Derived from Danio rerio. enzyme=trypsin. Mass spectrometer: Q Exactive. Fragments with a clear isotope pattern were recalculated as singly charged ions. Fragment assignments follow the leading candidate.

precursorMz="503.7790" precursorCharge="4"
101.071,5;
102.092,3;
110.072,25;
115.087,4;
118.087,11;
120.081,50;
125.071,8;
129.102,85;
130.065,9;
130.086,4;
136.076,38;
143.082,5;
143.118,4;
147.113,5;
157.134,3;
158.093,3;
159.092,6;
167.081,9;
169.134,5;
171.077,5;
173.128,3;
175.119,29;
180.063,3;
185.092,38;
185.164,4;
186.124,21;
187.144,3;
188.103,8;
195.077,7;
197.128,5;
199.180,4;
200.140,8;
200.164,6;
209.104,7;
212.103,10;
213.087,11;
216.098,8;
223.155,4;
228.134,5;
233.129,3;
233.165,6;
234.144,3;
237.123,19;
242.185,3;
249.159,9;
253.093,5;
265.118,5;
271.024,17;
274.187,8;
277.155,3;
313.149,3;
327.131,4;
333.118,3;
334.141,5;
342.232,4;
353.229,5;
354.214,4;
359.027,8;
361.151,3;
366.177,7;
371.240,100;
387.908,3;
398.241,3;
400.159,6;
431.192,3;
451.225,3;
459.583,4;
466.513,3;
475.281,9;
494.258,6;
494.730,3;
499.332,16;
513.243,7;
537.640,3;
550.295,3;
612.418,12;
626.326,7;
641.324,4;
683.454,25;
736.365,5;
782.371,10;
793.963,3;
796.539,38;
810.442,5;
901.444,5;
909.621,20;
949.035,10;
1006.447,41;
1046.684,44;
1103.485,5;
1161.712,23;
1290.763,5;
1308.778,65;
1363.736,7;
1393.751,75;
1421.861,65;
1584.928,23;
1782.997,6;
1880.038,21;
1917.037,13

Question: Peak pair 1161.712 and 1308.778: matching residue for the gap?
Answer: Subtraction gives 147.066, which matches the residue mass of phenylalanine (F) (147.068).

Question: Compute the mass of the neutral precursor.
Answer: Computed: 2011.087 Da. Method: (m/z − 1.00728) × 4.

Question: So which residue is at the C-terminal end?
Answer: R = arginine.

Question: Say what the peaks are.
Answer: y1 at 175.119 | y2 at 274.187 | y3 at 371.240 | y3^2+ at 186.124 | y4 at 499.332 | y5 at 612.418 | y6 at 683.454 | y6^2+ at 342.232 | y7 at 796.539 | y8 at 909.621 | y9 at 1046.684 | y10 at 1161.712 | y10^3+ at 387.908 | y11 at 1308.778 | y12 at 1421.861 | y13 at 1584.928 | y16^2+ at 949.035 | b2 at 213.087 | b3 at 327.131 | b9 at 1103.485 | y1-NH3 at 158.093 | y3-H2O at 353.229 | y3-NH3 at 354.214 | y11-H2O at 1290.763 | y15-NH3 at 1782.997 | y16-NH3 at 1880.038 | b2-H2O at 195.077 | a2 at 185.092 | int. PV-CO at 169.134 | int. NT-CO at 188.103 | int. PV at 197.128 | int. PN at 212.103 | int. NT at 216.098 | int. TY-CO at 237.123 | int. LK at 242.185 | int. YL-CO at 249.159 | int. DH at 253.093 | int. TY at 265.118 | int. YL at 277.155 | int. PNT at 313.149 | int. DHL at 366.177 | int. FDH at 400.159 | int. LFDH at 513.243 | int. PNTYLF at 736.365 | Imm-H at 110.072 | Imm-F at 120.081 | Imm-Y at 136.076

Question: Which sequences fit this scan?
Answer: DPNTYLFDHLLALKPVR [99%]

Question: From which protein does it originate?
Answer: Eukaryotic translation initiation factor 3 subunit M (eif3m, Q7T3B0), residues 214 to 230.

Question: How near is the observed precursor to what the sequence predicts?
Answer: By calculation the m/z is 503.7796, which means an error of -1.1 ppm.

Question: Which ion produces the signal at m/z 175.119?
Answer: m/z 175.119 is labelled y1, which refers to the last residue (R), charge 1+.

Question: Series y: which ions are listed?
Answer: y1, y2, y3, y4, y5, y6, y7, y8, y9, y10, y11, y12, y13 and y16.